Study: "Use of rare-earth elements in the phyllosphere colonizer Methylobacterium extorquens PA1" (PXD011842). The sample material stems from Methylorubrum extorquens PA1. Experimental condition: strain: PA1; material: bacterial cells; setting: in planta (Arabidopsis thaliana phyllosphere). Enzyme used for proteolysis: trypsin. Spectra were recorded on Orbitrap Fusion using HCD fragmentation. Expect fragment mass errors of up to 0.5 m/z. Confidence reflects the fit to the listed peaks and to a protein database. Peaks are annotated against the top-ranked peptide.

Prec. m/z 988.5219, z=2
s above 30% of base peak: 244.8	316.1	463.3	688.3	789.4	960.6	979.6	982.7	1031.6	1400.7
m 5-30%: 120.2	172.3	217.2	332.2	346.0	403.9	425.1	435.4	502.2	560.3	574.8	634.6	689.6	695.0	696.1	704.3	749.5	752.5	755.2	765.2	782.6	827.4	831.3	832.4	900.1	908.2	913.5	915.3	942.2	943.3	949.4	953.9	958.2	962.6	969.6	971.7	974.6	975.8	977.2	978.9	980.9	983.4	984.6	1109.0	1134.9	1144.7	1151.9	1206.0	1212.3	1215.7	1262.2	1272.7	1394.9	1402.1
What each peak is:
688.3 y7+
789.4 y8+
1031.6 y10+
1144.7 y11+
1272.7 y12+
1400.7 y14+
316.1 b3+
704.3 b7+
832.4 b8+
217.2 a2+
463.3 y4+ or b4+
979.6 precursor-H2O++
120.2 imm. F
Call: MLAFLGAQLELTPGAQGMK (secure)
PTMs: none | Molecular formula: C88H146N22O25S2 | Calculated monoisotopic mass: 1975.0271 Da | Bonds covered: 7 of 18 | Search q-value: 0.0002 | Measured neutral mass: 1975.029 Da